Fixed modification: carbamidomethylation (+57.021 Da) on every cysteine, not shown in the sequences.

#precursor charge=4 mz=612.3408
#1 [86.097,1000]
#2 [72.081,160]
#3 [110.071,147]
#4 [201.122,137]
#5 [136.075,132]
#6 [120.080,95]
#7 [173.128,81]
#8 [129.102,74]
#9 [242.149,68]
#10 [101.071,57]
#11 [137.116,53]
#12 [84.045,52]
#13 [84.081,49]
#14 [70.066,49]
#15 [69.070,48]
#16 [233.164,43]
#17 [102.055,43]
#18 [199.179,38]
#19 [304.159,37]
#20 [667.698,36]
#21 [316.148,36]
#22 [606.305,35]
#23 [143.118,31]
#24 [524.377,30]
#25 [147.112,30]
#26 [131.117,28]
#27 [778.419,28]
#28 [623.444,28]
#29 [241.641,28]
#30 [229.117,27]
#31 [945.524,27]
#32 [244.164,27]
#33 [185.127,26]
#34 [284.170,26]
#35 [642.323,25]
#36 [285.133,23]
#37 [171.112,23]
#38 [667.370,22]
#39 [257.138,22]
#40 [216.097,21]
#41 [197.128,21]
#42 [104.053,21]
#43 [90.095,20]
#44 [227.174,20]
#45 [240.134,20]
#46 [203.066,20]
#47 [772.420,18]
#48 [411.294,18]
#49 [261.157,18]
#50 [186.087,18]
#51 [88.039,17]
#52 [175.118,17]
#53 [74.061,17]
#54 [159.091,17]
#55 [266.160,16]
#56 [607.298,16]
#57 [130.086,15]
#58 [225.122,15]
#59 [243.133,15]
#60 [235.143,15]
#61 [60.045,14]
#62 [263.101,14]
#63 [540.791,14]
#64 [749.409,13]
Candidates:
  ISDIQSQLEKLIEKNYFLHK (0.90)
Chemical formula: C112H180N28O33 | Mass error: +3.0 ppm | Intensity explained: 71% | Protein match: ATP-dependent RNA helicase DDX18 (DDX18, Q9NVP1) | Protein's organism: Homo sapiens | Order not shown by the fragments: I4-Q5, S6-E13, K14-L18
Labelled peaks:
#1 [86.097,1000] = imm(L/I)
#2 [72.081,160] = none
#3 [110.071,147] = imm(H)
#4 [201.122,137] = b2
#5 [136.075,132] = imm(Y)
#6 [120.080,95] = imm(F)
#7 [173.128,81] = a2
#8 [129.102,74] = y1-H2O
#9 [242.149,68] = int IQ
#10 [101.071,57] = imm(Q)
#11 [137.116,53] = none
#12 [84.045,52] = imm(E-H2O)
#13 [84.081,49] = imm(K-NH3)
#14 [70.066,49] = none
#15 [69.070,48] = none
#16 [233.164,43] = int FL-CO
#17 [102.055,43] = imm(E)
#18 [199.179,38] = int LI-CO
#19 [304.159,37] = none
#20 [667.698,36] = none
#21 [316.148,36] = b3
#22 [606.305,35] = none
#23 [143.118,31] = none
#24 [524.377,30] = none
#25 [147.112,30] = y1
#26 [131.117,28] = none
#27 [778.419,28] = y19+++
#28 [623.444,28] = none
#29 [241.641,28] = none
#30 [229.117,27] = int DI
#31 [945.524,27] = y15++
#32 [244.164,27] = none
#33 [185.127,26] = none
#34 [284.170,26] = y2
#35 [642.323,25] = none
#36 [285.133,23] = none
#37 [171.112,23] = none
#38 [667.370,22] = none
#39 [257.138,22] = none
#40 [216.097,21] = int QS
#41 [197.128,21] = none
#42 [104.053,21] = none
#43 [90.095,20] = none
#44 [227.174,20] = int LI
#45 [240.134,20] = none
#46 [203.066,20] = int SD
#47 [772.420,18] = none
#48 [411.294,18] = none
#49 [261.157,18] = int FL
#50 [186.087,18] = none
#51 [88.039,17] = imm(D)
#52 [175.118,17] = none
#53 [74.061,17] = y1++
#54 [159.091,17] = none
#55 [266.160,16] = y2-H2O
#56 [607.298,16] = none
#57 [130.086,15] = y1-NH3
#58 [225.122,15] = int LE-H2O
#59 [243.133,15] = int LE
#60 [235.143,15] = none
#61 [60.045,14] = imm(S)
#62 [263.101,14] = none
#63 [540.791,14] = none
#64 [749.409,13] = b13++

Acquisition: Species sampled: Homo sapiens. Sample conditions: strain: U2OS; material: cells; extract: nuclear fraction; method: SILAC labelling, Q Exactive. The peptides result from digestion with trypsin. Ion dissociation was performed by HCD.